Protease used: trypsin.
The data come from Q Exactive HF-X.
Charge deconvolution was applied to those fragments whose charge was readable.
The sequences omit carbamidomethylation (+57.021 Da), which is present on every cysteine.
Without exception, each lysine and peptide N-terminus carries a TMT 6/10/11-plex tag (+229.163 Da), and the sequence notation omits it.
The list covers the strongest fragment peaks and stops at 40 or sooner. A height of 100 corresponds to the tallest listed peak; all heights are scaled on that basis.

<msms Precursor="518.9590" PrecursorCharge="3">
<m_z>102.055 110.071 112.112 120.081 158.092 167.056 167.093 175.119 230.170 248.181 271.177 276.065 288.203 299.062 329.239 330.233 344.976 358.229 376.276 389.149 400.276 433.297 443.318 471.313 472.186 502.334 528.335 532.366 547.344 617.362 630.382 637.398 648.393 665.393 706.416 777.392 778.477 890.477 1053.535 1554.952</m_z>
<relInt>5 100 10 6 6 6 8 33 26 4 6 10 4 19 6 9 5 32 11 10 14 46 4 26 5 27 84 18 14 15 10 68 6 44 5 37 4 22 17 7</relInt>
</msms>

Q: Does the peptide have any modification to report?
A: The answer is no.

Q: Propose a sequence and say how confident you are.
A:
1. QLGHLCDLTIR | very high

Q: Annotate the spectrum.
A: 110.071 [imm H], 158.092 [y1-NH3], 175.119 [y1], 230.170 [intact tag], 271.177 [y2-NH3], 276.065 [int(CD)], 288.203 [y2], 330.233 [a1], 358.229 [b1], 389.149 [int(LCD)], 443.318 [a2], 471.313 [b2], 502.334 [y4], 528.335 [b3], 617.362 [y5], 637.398 [a4], 665.393 [b4], 777.392 [y6], 778.477 [b5], 890.477 [y7], 1053.535 [b7]